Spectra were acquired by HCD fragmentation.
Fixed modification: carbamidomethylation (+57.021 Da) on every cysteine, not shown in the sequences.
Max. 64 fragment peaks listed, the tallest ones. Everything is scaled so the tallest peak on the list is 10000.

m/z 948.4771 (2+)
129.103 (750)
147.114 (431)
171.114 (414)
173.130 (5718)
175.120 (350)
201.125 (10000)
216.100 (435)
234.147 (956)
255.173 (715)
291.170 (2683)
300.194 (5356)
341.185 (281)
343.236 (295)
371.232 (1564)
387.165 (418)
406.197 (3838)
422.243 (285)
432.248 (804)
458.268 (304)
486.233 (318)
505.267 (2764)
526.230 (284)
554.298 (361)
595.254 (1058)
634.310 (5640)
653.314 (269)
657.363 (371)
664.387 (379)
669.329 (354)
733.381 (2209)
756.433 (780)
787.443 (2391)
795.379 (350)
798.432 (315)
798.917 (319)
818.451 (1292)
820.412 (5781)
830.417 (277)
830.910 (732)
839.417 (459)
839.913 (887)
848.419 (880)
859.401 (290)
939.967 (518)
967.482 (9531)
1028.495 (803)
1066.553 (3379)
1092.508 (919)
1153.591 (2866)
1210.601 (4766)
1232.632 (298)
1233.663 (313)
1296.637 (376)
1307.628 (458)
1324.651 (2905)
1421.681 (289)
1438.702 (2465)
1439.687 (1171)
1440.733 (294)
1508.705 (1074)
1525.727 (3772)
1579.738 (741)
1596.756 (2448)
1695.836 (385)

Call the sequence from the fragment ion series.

The precursor at m/z 948.4771 with charge 2+ has a neutral mass of 1894.940 Da.

For the y series, read from the C-terminus and start from water plus a proton (19.018):
y1 147.114: +128.096 = K
y2 234.147: +87.033 = S
y3 291.170: +57.023 = G
y4 406.197: +115.027 = D
y5 505.267: +99.070 = V
y6 634.310: +129.043 = E
y7 733.381: +99.071 = V
y8 820.412: +87.031 = S
y9 967.482: +147.070 = F
y10 1066.553: +99.071 = V
y11 1153.591: +87.038 = S
y12 1210.601: +57.010 = G
y13 1324.651: +114.050 = N
y14 1438.702: +114.051 = N
y15 1525.727: +87.025 = S
y16 1596.756: +71.029 = A
y17 1695.836: +99.080 = V
End of the y ladder to MH+: 200.11 = tentatively L/I + S, or T + V, order unknown

In the b series, reading runs from the N-terminus and begins at a proton (1.007):
b2 201.125: +200.118 = tentatively L/I + S, or T + V, order unknown
b3 300.194: +99.069 = V
b4 371.232: +71.038 = A
b5 458.268: +87.036 = S

Result: [200.118]VASNNGSVFSVEVDGSK, incomplete where a mass is shown.

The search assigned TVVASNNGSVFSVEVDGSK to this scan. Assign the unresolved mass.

Gap 200.118 -> TV (200.116)
The whole peptide comes to 1894.927 Da, against 1894.940 measured.

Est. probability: 0.99
Matched peaks: 147.114: y1, 234.147: y2, 291.170: y3, 406.197: y4, 505.267: y5, 634.310: y6, 733.381: y7, 820.412: y8, 967.482: y9, 1066.553: y10, 1153.591: y11, 1210.601: y12, 1324.651: y13, 1438.702: y14, 1525.727: y15, 1596.756: y16, 1695.836: y17, 848.419: y17++, 201.125: b2, 300.194: b3, 371.232: b4, 458.268: b5, 129.103: y1-H2O, 1307.628: y13-NH3, 1508.705: y15-NH3, 1579.738: y16-NH3, 839.417: y17-H2O++, 839.913: y17-NH3++, 554.298: b6-H2O, 669.329: b7-NH3, 173.130: a2, 343.236: a4, 939.967: precursor-NH3++, 171.114: internal VA, 387.165: internal ASNN